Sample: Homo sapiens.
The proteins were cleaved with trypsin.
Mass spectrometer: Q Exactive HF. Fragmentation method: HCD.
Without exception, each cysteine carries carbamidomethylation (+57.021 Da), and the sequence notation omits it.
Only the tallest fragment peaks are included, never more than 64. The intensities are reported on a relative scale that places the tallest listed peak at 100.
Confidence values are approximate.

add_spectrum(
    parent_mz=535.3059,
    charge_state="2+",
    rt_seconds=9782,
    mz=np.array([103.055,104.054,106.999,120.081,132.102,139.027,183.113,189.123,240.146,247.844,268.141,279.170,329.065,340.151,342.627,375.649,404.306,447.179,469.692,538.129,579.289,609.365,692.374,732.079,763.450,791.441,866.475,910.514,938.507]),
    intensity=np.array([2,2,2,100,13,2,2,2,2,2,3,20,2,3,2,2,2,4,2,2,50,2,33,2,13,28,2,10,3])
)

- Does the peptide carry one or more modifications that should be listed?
  No modifications to list.

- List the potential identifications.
  SRATYLVFL
P(correct): 95%

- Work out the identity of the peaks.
  132.102 y1, 279.170 y2, 579.289 b5, 692.374 b6, 791.441 b7, 938.507 b8, 763.450 a7, 910.514 a8, 120.081 immonium F